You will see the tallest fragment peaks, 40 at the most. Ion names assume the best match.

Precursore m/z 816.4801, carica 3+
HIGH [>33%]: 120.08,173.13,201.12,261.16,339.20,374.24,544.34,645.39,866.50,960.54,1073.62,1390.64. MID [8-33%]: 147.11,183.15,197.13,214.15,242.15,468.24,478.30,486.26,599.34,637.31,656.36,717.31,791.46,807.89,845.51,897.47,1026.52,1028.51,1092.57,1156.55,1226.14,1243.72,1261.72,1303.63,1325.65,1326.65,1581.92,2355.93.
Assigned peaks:
mz,ion
147.11,y1+ +K
261.16,y2+ +N
374.24,y3+ +L
544.34,y5+ +GI
645.39,y6+ +T
845.51,y8+ +SL
960.54,y9+ +D
1073.62,y10+ +L
1243.72,y12+ +GL
1581.92,y15+ +PIQ
791.46,y15++
201.12,b2+ +SL
486.26,b5+ +LDG
599.34,b6+ +L
656.36,b7+ +G
866.50,b9+ +PL
1261.72,b13+
468.24,b5-H2O+
173.13,a2+
214.15,int. IQ-CO
242.15,int. IQ
339.20,int. PIQ
Match: SLLDGLGPLPIQGLLDSLTGILNK (prob. 0.99)
Modifications: none | Formula: C111H191N27O34 | Error: +5.6 ppm | Protein's organism: Homo sapiens | Stretches of unproven order: S1-L2, L3-G5, P8-L9, P10-Q12, S17-L18, G20-I21

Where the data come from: Sample origin: Homo sapiens. Recorded for this sample: material: stimulated saliva; extract: LysC and trypsin digest; method: nano-LC C18 reversed phase, Q Exactive HF, top12 DDA HCD. MS2 fragmentation method: HCD.